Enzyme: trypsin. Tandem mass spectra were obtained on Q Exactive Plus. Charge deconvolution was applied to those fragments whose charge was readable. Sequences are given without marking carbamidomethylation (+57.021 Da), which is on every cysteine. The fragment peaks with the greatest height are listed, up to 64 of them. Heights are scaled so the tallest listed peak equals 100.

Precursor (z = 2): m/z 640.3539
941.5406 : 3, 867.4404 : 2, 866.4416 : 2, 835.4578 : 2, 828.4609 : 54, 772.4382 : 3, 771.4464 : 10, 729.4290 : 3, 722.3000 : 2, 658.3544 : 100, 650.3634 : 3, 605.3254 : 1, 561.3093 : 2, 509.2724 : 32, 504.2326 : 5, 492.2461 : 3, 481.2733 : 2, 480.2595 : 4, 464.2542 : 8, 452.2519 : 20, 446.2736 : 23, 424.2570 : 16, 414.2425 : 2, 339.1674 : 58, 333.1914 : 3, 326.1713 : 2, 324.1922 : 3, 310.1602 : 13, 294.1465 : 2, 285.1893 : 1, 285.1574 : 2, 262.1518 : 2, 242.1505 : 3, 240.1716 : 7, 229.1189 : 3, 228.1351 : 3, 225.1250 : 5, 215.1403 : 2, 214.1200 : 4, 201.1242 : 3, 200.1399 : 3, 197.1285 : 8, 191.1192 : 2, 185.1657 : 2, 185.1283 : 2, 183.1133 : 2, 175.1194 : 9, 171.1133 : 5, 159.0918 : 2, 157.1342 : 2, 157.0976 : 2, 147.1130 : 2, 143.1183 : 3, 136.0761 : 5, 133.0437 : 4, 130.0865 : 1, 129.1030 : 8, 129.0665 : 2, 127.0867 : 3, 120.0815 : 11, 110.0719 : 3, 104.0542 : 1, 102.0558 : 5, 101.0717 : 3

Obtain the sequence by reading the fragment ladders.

A neutral mass of 1278.693 Da follows from the precursor at m/z 640.3539 with charge 2+.

y series, C-terminal end first, starting from the mass of water plus a proton (19.018):
y1 175.1194: +156.1016 = R
y2 262.1518: +87.0324 = S
y3 333.1914: +71.0396 = A
y4 446.2736: +113.0822 = L/I
y6 658.3544: +212.0808 = maybe D + P; order not shown
y8 828.4609: +170.1065 = maybe A + V, or G + L/I; order not shown
y9 941.5406: +113.0797 = L/I
Delta mass, final y ion to intact peptide (MH+): 338.16 = a gap of unknown composition

b ions in order from the N-terminus, measured from a proton (1.007):
b? 225.1250: +224.1177 = a gap of unknown composition
b? 339.1674: +114.0424 = N
b? 452.2519: +113.0845 = L/I
b? 509.2724: +57.0205 = G

The complement of y 658.3544 lies 113.08 from b 509.2724: L/I

What the steps support is <224.1177>NLGL<212.0808>LASR; they leave the rest open. Read L as L or I.

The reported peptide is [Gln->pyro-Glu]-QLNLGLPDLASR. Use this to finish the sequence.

- [Gln->pyro-Glu]-QL: calculated 224.116, observed 224.1177
- PD: calculated 212.080, observed 212.0808
The whole peptide comes to 1278.693 Da, against 1278.693 measured.

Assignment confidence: secure
Assignments:
ion	m/z
y6	658.35
b3	339.17
y8	828.46
b5	509.27
y4	446.27
b4	452.25
a4	424.26
y1	175.12
a2	197.13
b2	225.13
internal LG	171.11
internal LN	228.14
b5-NH3	492.25
internal DL-CO	201.12
y3	333.19
Q immonium	101.07
y9	941.54
internal LN-CO	200.14
internal LG-CO	143.12
internal DL	229.12
y2	262.15
internal NLG	285.16
internal LA	185.13
internal LA-CO	157.13
internal LPD	326.17
b6-NH3	605.33